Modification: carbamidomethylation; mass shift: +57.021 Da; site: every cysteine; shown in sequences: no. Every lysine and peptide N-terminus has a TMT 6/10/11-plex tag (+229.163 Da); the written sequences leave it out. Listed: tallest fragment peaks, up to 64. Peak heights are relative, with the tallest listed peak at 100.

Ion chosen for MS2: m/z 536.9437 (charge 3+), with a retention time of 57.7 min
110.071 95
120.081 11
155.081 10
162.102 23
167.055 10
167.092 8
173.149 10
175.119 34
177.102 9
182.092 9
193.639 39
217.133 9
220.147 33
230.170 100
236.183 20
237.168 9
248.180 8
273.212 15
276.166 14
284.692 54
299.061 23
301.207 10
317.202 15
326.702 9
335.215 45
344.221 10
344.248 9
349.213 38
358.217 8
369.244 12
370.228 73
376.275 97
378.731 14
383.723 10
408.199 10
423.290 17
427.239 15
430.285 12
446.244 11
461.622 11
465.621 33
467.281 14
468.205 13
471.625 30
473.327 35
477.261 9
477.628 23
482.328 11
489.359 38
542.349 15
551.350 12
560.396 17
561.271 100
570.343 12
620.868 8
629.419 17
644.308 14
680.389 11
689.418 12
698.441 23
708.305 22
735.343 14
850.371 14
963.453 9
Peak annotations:
* 376.28 = y1 +K
* 489.36 = y2 +L
* 560.40 = y3 +A
* 193.64 = b1++ +R
* 629.42 = y4-H3PO4
* 482.33 = b2-NH3
* 284.69 = b3-H3PO4++
* 349.21 = b4-H3PO4++
* 230.17 = cleaved tag
Candidate sequences: {"RLS[+79.9663]ESS[+79.9663]ALK": 0.80, "RLS[+79.9663]ES[+79.9663]SALK": 0.20}
Too few site-determining ions to place the modification firmly.
Taxon: Homo sapiens
Measured neutral mass: 1607.809 Da

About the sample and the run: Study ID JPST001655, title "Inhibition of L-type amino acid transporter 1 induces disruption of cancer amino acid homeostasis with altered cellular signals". The sample originates from Homo sapiens. Conditions of this sample: material: biliary tract cancer cells; strain: KKU-100; time: 15 min; extract: Fe(III)-IMAC phosphopeptide enrichment. Digestion was done with trypsin. Spectra from Q Exactive.